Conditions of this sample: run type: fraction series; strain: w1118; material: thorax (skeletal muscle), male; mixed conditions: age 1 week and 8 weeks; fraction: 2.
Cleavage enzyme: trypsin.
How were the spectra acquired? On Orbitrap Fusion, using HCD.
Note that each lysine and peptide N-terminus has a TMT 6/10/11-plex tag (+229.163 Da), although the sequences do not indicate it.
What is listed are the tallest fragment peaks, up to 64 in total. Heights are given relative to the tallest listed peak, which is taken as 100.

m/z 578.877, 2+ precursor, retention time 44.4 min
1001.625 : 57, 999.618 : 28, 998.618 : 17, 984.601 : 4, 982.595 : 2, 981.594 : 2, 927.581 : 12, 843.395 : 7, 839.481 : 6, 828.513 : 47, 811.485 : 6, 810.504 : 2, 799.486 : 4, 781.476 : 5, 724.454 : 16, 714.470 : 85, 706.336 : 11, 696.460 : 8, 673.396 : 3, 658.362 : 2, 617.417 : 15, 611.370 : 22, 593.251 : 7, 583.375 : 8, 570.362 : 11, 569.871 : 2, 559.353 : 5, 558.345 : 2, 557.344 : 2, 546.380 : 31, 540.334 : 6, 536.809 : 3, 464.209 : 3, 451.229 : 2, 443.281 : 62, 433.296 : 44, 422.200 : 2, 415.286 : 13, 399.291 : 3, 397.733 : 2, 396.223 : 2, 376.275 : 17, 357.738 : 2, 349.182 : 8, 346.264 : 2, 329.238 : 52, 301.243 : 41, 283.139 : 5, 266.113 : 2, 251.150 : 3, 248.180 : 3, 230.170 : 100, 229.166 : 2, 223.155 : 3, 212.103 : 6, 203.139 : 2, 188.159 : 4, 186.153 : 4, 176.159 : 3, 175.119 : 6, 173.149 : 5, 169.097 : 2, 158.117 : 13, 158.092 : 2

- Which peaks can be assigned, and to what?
  230.170 → intact tag
714.470 → y5
443.281 → b2
329.238 → b1
828.513 → y6
433.296 → y2
301.243 → a1
546.380 → y3
611.370 → b4
376.275 → y1
724.454 → b5
617.417 → y4
415.286 → a2
570.362 → parent-17^2+
696.460 → a5
583.375 → a4
540.334 → b3
212.103 → int NP
811.485 → y6-17
781.476 → b6
283.139 → int NPA
169.097 → int PA
569.871 → parent-18^2+
396.223 → int NPAL
357.738 → y5^2+

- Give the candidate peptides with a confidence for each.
  VNPALGK (confidence 0.99)

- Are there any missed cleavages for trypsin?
  Missed cleavages: none.

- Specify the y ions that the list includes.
  y1, y2, y3, y4, y5 and y6.

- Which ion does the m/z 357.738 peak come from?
  At m/z 357.738 the ion is y5^2+, which denotes the last 5 residues (PALGK), charge 2+.